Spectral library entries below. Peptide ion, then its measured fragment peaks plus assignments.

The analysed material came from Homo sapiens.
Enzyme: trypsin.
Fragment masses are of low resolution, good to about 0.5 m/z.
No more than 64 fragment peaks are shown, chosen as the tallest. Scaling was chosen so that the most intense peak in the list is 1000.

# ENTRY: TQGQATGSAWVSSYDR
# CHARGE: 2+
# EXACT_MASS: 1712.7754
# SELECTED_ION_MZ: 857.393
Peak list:
1228.51(1000) y11
1127.48(928) y10
1299.54(798) y12
1484.65(769) y14
230.14(767) b2
627.35(744) y5
1485.65(591) y14 iso1
1229.47(543) y11 iso1
1128.47(542) y10 iso1
912.45(529) y7
1300.59(486) y12 iso1
726.34(455) y6
175.10(351) y1
1070.47(351) y9
983.46(302) y8
848.23(259) p-H2O 2+
287.17(258) b3
913.47(239) y7 iso1
186.10(236)
195.11(233)
540.23(228) y4
984.46(218) y8 iso1
741.41(217)
628.33(207) y5 iso1
415.19(206) b4
212.12(176) b2-H2O
839.25(175)
1071.45(173) y9 iso1
258.09(172)
257.07(163)
304.13(161)
727.33(161) y6 iso1
213.15(159)
398.22(159) b4-NH3
187.11(157)
694.43(153)
486.28(152) b5
840.46(145)
966.46(145) y8-NH3
468.24(143) b5-H2O
297.18(141)
811.25(140)
227.12(139)
600.28(137)
835.55(133)
848.88(130)
453.17(130) y3
314.12(129)
734.25(123)
451.21(122)
849.33(121)
185.12(120)
269.11(119) b3-H2O
501.34(118)
215.11(117)
569.31(116) b6-H2O
136.10(116) imm. Y
859.54(114)
825.37(113)
226.08(110)
515.26(108)
1230.43(108)
199.07(108)
358.18(106)
//
Conf.: 99%